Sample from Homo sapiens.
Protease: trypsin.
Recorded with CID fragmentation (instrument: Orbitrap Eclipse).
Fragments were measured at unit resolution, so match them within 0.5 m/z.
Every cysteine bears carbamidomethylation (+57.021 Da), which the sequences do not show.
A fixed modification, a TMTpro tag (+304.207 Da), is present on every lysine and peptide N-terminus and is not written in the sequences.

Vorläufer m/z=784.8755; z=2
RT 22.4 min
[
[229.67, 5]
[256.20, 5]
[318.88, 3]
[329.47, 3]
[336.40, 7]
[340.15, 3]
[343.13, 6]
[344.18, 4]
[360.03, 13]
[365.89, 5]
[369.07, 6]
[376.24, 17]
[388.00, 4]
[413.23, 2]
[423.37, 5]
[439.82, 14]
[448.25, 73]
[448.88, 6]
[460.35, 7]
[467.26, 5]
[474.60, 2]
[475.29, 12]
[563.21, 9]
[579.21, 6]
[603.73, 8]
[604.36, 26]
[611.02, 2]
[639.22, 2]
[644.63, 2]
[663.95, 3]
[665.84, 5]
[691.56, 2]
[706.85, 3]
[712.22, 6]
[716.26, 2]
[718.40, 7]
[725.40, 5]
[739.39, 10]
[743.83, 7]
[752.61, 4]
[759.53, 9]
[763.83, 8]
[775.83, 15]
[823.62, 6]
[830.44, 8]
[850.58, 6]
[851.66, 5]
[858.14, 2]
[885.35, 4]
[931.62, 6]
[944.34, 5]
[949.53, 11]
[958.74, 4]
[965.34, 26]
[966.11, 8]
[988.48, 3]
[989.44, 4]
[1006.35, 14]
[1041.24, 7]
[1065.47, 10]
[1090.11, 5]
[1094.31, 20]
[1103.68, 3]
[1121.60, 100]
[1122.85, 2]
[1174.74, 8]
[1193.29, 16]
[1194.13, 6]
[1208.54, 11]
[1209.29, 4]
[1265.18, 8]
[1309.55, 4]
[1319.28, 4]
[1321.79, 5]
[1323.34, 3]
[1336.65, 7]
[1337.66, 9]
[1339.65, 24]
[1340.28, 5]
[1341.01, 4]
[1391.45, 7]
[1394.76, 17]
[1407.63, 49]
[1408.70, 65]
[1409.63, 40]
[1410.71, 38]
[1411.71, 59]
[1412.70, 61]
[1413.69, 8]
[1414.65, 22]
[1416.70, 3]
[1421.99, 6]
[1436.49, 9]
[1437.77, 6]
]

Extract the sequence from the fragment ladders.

The precursor at m/z 784.8755 with charge 2+ has a neutral mass of 1567.736 Da.

y ions read from the C-terminal end; the starting point is water plus a proton (19.018):
y(n) 448.25: +429.23 = an open gap
y(n) 563.21: +114.96 = D
y(n) 965.34: +402.13 = an open gap
y(n) 1094.31: +128.97 = E
Beyond the last y ion, up to the whole peptide (MH+): 474.43 = a gap that may be A + V, or G + L/I, after taking off the terminal +304.21 (this step gives no order)

Here is the b series, read from the N-terminus and starting from a proton (1.007):
b1 376.24: +375.23 = A with the terminal +304.21
b2 475.29: +99.05 = V
b3 604.36: +129.07 = E
b4 718.40: +114.04 = N
b6 1006.35: +287.95 = a gap that may be C(+57.02) + Q (this step gives no order)
b7 1121.60: +115.25 = D
b8 1208.54: +86.94 = S
b9 1394.76: +186.22 = W
Taking water and the last b ion from MH+ leaves 155.97 = R

Combined: AVEN<gap 287.95>DSWR. These steps give only the mass of each gap.

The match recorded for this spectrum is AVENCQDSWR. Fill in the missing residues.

287.95 Da is C[+57.0215]Q, whose residues add up to 288.089.
Its calculated mass is 1567.737 Da, and the precursor gives 1567.736.

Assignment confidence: high, 99%
Peak assignments:
* 343.13 = y2-H2O
* 376.24 = b1
* 448.25 = y3
* 475.29 = b2
* 563.21 = y4
* 604.36 = b3
* 718.40 = b4
* 775.83 = p-H2O^2
* 965.34 = y7
* 988.48 = b6-H2O
* 989.44 = b6-NH3
* 1006.35 = b6
* 1094.31 = y8
* 1121.60 = b7
* 1208.54 = b8
* 1394.76 = b9